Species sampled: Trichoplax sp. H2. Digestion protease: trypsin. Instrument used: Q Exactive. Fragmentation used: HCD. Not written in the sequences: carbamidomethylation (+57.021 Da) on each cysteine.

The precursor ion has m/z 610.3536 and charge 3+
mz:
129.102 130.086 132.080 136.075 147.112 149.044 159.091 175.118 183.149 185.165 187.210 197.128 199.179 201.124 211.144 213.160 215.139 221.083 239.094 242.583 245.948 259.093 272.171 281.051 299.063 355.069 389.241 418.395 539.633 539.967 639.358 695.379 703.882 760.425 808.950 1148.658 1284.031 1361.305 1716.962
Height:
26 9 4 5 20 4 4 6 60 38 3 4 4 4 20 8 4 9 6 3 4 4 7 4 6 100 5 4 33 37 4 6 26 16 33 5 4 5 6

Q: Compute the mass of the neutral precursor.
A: 1828.039 Da, from (m/z − 1.00728) × 3.

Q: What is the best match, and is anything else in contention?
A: IVPIEELFTRLELEK [99%]

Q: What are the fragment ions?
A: 129.102 y1-H2O; 130.086 y1-NH3; 147.112 y1; 185.165 a2; 213.160 b2; 389.241 y3; 539.633 y13(3+); 539.967 y13(3+) M+1; 639.358 y10(2+); 703.882 y11(2+); 760.425 y12(2+); 808.950 y13(2+)